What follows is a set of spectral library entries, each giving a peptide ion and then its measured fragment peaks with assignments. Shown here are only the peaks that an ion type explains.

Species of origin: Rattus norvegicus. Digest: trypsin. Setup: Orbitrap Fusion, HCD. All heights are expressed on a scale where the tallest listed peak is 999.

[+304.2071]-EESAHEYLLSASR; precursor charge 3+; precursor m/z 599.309
136.0758	59	Y immonium
158.0924	107	y1-17
175.1190	300	y1
209.1033	49	int AH
239.1138	78	int HE-28
245.1245	180	y2-17
249.0983	59	int HE-18
249.1597	70	int YL-28
262.1509	55	y2
265.1182	45	int EY-28
267.1087	152	int HE
277.1546	70	int YL
293.1132	74	int EY
305.2143	150	cleaved tag
316.1616	58	y3-17
333.1881	88	y3
403.1937	72	y4-17
406.1972	42	int EYL
406.2623	49	a1
420.2202	226	y4
429.7173	450	b5(2+)
434.2569	173	b1
494.2387	520	b6(2+)
533.3041	353	y5
538.2800	65	y9(2+)
538.7819	70	y9(2+) isotope
563.2996	202	b2
575.7702	99	b7(2+)
622.3375	72	a3
646.3882	302	y6
650.3315	453	b3
693.3737	248	a4
703.3582	146	b4-18
721.3688	999	b4
809.4515	513	y7
920.4835	68	y8-18
938.4938	409	y8
1075.5521	89	y9
Chance of being right: 99%